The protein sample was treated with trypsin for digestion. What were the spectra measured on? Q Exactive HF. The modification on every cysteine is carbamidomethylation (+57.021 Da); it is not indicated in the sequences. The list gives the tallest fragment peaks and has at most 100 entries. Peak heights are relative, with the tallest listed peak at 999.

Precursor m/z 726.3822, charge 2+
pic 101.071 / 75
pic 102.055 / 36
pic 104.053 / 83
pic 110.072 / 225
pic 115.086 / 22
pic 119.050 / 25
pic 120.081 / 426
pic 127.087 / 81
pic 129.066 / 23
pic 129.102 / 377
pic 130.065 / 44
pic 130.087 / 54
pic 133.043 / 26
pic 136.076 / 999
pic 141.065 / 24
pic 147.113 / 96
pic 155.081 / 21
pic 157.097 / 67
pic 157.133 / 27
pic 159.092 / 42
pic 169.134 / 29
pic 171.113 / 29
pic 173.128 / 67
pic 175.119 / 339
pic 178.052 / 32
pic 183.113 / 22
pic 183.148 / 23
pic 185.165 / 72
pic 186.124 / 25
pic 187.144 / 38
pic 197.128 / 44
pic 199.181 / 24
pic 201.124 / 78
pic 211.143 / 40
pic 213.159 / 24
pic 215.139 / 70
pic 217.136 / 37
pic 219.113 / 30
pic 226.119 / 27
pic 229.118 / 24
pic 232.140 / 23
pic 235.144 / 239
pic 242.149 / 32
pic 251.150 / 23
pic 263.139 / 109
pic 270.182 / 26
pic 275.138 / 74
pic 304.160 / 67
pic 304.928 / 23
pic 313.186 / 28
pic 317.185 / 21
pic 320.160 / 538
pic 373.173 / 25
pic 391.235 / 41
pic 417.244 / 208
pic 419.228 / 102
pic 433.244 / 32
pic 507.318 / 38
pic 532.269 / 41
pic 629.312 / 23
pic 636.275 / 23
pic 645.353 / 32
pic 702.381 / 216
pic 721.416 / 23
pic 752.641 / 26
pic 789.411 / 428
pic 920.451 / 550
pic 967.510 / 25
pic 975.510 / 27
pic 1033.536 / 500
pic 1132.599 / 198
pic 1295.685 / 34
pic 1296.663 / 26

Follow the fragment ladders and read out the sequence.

Precursor neutral mass is 1450.750 Da (m/z 726.3822, charge state 2+).

From a start of water plus a proton (19.018), the y ions read from the C-terminal end:
y1 175.119: +156.101 = R
y2 304.160: +129.041 = E
y3 417.244: +113.084 = L/I
y4 532.269: +115.025 = D
y5 645.353: +113.084 = L/I
y6 702.381: +57.028 = G
y7 789.411: +87.030 = S
y8 920.451: +131.040 = M
y9 1033.536: +113.085 = L/I
y10 1132.599: +99.063 = V
Subtracting the last y ion from MH+: 319.16 = a gap, perhaps R + Y

Reading the b ions from the N-terminus, with a proton (1.007) as the start:
b(n) 157.097: +156.090 = a gap, perhaps R, or G + V
b(n) 320.160: +163.063 = Y
b(n) 419.228: +99.068 = V

Putting the steps together: <gap 156.090>YVLMSGLDLER. This is not a full sequence. Leu and Ile weigh the same, so both are written L.

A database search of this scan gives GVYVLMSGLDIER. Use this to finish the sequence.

The gap of 156.090 is GV, calculated 156.090.
The peptide's calculated mass is 1450.749 Da.

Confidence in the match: very strong
Interpreted peaks:
175.12,y1
304.16,y2
417.24,y3
532.27,y4
645.35,y5
702.38,y6
789.41,y7
920.45,y8
1033.54,y9
1132.60,y10
1295.69,y11
157.10,b2
320.16,b3
419.23,b4
129.10,a2
391.24,a4
171.11,internal GL
185.17,internal VL-CO
201.12,internal LD-CO
213.16,internal VL
229.12,internal LD
235.14,internal VY-CO
263.14,internal VY
373.17,internal SGLD
102.06,imm(E)
104.05,imm(M)
136.08,imm(Y)